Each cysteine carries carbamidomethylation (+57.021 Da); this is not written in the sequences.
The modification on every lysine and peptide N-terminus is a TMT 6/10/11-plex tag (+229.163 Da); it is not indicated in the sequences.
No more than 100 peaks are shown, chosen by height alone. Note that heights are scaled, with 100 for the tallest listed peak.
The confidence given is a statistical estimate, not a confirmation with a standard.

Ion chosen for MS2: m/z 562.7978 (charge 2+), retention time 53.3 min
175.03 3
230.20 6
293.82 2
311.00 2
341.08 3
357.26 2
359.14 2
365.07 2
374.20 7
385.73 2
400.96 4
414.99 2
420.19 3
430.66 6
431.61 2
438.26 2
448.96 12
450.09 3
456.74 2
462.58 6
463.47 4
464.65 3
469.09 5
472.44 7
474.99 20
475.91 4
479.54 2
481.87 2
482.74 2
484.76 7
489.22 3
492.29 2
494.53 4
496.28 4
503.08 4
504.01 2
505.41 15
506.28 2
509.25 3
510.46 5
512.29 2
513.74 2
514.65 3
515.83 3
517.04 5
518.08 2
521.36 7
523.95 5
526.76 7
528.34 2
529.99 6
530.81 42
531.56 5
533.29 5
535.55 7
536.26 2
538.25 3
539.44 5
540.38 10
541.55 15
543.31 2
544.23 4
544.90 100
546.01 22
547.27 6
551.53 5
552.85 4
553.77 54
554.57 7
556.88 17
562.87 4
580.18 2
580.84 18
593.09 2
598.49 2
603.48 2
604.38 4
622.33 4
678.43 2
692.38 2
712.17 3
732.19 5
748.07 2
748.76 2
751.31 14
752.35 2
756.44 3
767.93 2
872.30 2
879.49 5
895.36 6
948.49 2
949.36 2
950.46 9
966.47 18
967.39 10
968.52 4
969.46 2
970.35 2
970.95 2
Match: YTQEQAR
Assignment confidence: probable
Mods: only the fixed ones
Calculated mass: 1123.5825 Da
Precursor mass error: -1.3 ppm
Intensity explained: 15%
Cleavages seen: 4 of 6
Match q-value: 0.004
Protein's organism: Rattus norvegicus
Measured neutral mass: 1123.581 Da
Stretches of unproven order: Y1-Q3
Annotated peaks: y(1) = 175.03; y(3) = 374.20; parent-H2O²⁺ = 553.77; b(3)-H2O = 604.38; b(3) = 622.33; b(4) = 751.31; b(4) 13C = 752.35; b(5) = 879.49; b(6) = 950.46

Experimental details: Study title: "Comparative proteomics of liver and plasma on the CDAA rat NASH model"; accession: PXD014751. Species: Rattus norvegicus. Sample conditions: strain: Han Wistar (RjHan:WI); time: 12 weeks on diet; diet: CDAA and CSAA animals mixed in one TMT plex. Proteins were digested with trypsin. Setup: Orbitrap Fusion Lumos, CID. Fragment masses are of low resolution, good to about 0.5 m/z.